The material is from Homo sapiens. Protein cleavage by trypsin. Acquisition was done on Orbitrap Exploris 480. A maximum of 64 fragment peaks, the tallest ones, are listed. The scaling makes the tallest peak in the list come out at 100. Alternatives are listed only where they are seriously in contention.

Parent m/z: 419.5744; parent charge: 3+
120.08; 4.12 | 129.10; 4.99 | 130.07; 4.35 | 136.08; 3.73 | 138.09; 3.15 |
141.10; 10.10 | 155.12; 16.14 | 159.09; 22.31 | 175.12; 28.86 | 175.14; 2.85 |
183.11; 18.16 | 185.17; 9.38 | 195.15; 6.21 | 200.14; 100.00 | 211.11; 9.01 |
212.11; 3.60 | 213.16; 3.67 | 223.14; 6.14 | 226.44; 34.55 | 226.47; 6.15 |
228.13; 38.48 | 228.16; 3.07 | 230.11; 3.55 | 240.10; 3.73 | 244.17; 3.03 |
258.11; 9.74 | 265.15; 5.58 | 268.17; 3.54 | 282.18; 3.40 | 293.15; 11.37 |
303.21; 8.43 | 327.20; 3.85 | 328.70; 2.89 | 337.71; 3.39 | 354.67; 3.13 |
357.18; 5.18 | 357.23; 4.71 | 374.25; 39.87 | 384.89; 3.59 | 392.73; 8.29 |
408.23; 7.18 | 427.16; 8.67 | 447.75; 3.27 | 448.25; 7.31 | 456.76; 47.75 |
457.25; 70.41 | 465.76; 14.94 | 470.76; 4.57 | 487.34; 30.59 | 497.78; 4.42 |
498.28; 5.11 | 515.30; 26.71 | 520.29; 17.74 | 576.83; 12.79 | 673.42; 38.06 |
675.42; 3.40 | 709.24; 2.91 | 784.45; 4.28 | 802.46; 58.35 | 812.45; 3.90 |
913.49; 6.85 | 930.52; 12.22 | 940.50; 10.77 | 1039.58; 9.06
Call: NLVQEWLAKR
Estimated confidence: very high, 99%
Modifications: none; Share of listed intensity explained: 70%; Backbone bonds with an ion: 8 of 9; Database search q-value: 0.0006; Species: Homo sapiens; Observed mass: 1255.701 Da; Order not shown by the fragments: N1-L2
Labelled peaks: W immonium = 159.09, y(1) = 175.12, int(LV-CO) = 185.17, a(2) = 200.14, b(2)-NH3 = 211.11, int(LV) = 213.16, b(2) = 228.13, int(QE-CO) = 230.11, int(QE-H2O) = 240.10, y(4)++ = 244.17, int(QE) = 258.11, y(2) = 303.21, b(3) = 327.20, y(5)-NH3++ = 328.70, int(VQE) = 357.18, y(3)-NH3 = 357.23, y(3) = 374.25, y(6)-H2O++ = 392.73, y(7)-H2O++ = 456.76, y(7)-NH3++ = 457.25, y(7)++ = 465.76, y(4) = 487.34, y(8)++ = 515.30, y(5) = 673.42, y(6)-H2O = 784.45, y(6) = 802.46, y(7)-NH3 = 913.49, y(7) = 930.52